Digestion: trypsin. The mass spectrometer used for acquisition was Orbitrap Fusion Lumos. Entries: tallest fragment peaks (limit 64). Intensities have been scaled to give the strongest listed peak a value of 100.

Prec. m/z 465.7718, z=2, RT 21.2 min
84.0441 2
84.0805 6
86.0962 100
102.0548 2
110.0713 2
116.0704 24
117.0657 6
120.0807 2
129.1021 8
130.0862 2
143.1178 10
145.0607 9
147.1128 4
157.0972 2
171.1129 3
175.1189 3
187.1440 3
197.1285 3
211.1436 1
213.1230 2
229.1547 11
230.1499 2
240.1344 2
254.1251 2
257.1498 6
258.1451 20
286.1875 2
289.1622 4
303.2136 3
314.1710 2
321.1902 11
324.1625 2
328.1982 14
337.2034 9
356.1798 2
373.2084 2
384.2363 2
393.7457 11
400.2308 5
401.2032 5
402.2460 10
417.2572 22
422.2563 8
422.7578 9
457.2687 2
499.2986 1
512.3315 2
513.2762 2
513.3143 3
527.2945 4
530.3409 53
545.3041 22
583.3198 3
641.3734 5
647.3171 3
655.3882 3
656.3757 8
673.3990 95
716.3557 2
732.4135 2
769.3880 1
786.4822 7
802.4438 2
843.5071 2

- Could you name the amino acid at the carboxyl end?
  The residue is lysine (K).

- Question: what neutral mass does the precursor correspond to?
  929.529 Da, where the mass equals 2 times (m/z − 1.00728).

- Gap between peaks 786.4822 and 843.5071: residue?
  Delta = 57.0249; match: glycine (G) (residue mass 57.0215).

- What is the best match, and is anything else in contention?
  SGIE[+14.0157]INRK
Assignment confidence: 0.90

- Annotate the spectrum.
  86.10: imm L/I
673.40: y5
530.34: y4
417.26: y3
258.15: b3
328.20: y5-H2O 2+
393.75: y6 2+
229.15: internal-IE[+14.0157]-CO
143.12: internal-GI-CO
145.06: b2
337.20: y5 2+
422.26: y7 2+
656.38: y5-NH3
129.10: y1-H2O
786.48: y6
117.07: a2
84.08: imm K-NH3
257.15: internal-IE[+14.0157]
401.20: b4
400.23: y3-NH3
527.29: internal-E[+14.0157]INR
147.11: y1
655.39: y5-H2O
513.31: y4-NH3
303.21: y2
171.11: internal-GI
130.09: y1-NH3
843.51: y7
230.15: a3
240.13: b3-H2O
314.17: internal-GIE[+14.0157]
373.21: a4
384.24: internal-INR
512.33: y4-H2O
286.19: y2-NH3

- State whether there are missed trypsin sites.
  The peptide has 1, after R7.